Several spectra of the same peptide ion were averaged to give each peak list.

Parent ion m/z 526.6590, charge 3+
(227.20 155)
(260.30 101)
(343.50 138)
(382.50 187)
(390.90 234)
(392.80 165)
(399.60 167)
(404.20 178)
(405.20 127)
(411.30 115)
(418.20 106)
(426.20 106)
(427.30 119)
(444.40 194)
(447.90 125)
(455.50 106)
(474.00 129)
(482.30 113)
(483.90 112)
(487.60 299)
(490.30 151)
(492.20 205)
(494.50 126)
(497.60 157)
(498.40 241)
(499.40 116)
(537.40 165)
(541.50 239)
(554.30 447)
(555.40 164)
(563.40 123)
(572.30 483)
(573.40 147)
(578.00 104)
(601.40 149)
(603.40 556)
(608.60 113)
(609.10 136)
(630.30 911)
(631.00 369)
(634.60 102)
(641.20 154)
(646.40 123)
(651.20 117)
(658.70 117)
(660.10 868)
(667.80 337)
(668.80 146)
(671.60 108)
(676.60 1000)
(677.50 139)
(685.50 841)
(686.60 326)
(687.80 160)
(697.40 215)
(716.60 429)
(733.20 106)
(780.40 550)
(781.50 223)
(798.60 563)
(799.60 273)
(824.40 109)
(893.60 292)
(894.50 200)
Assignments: 260.30 = y2, 444.40 = y4, 572.30 = y5, 685.50 = y6, 798.60 = y7, 676.60 = y12^2, 733.20 = y13^2, 227.20 = b2, 554.30 = b5, 780.40 = b7, 390.90 = b7^2, 893.60 = b8, 603.40 = b11^2, 660.10 = b12^2, 716.60 = b13^2, 555.40 = b5+i, 573.40 = y5+i, 686.60 = y6+i, 781.50 = b7+i, 799.60 = y7+i, 894.50 = b8+i
Best candidate: IIVNNPEILQALIK [near certain]
PTMs: none; Formula: C73H128N18O20; Bond coverage: 10 of 13

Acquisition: The sample derives from Schizosaccharomyces pombe. Fragmentation mode: CID. Fragments were measured at unit resolution, so match them within 0.5 m/z.